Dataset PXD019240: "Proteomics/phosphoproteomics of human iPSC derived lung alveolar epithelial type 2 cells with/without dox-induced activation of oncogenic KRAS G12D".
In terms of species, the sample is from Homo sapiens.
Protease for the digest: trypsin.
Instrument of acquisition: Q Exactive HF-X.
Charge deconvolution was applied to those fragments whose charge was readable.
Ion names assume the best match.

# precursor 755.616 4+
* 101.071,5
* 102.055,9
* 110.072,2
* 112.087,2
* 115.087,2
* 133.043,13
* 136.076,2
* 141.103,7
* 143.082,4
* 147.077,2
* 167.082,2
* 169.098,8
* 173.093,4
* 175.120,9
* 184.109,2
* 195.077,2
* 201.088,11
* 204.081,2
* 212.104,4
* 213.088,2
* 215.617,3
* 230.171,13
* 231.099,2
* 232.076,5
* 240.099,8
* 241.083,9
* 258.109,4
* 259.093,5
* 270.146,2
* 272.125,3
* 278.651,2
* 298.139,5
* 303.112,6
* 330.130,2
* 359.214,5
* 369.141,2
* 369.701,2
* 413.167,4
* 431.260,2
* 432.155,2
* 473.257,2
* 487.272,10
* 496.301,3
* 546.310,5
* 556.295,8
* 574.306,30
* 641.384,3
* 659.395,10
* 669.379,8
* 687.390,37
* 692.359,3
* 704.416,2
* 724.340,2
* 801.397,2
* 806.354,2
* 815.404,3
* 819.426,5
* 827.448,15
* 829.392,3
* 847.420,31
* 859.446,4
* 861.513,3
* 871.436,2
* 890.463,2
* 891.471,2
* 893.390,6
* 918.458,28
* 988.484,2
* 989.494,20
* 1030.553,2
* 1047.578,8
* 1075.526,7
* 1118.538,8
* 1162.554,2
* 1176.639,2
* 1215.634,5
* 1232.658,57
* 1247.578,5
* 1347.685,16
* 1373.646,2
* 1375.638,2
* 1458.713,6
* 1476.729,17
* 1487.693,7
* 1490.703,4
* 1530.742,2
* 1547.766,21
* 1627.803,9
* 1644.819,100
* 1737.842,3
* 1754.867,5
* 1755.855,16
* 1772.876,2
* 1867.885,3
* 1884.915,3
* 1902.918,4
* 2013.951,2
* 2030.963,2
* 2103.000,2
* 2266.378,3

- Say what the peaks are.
  y(1) 175.120; y(5) 861.513; y(5)++ 431.260; y(7) 1047.578; y(9) 1232.658; y(10) 1347.685; y(11) 1476.729; y(12) 1547.766; y(13) 1644.819; y(14) 1772.876; y(16) 2030.963; b(1) 359.214; b(2) 487.272; b(3) 574.306; b(4) 687.390; b(5) 847.420; b(6) 918.458; b(7) 989.494; b(8) 1118.538; b(9) 1247.578; b(10) 1375.638; y(7)-NH3 1030.553; y(9)-NH3 1215.634; y(11)-H2O 1458.713; y(12)-NH3 1530.742; y(13)-NH3 1627.803; y(14)-H2O 1754.867; y(14)-NH3 1755.855; y(16)-NH3 2013.951; b(3)-H2O 556.295; b(4)-H2O 669.379; a(3) 546.310; a(4) 659.395; a(5) 819.426; a(6) 890.463; int(AA-CO) 115.087; int(PA-CO) 141.103; int(AA) 143.082; int(PA) 169.098; int(AE-CO) 173.093; int(AE) 201.088; int(C(cam)A-CO) 204.081; int(ET-H2O) 213.088; int(ET) 231.099; int(C(cam)A) 232.076; int(EQ-H2O) 240.099; int(EE-H2O) 241.083; int(EQ) 258.109; int(EE) 259.093; int(AAE) 272.125; int(PAE) 298.139; int(C(cam)AA) 303.112; int(AEE) 330.130; int(PAED) 413.167; int(C(cam)AAE) 432.155; immonium Q 101.071; immonium E 102.055; immonium R-NH3 112.087; immonium C(cam) 133.043; intact tag 230.171

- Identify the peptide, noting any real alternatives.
  - (tmt)-EQSIC(cam)AAEEQPAEDGQGETNK(tmt)NR (99%)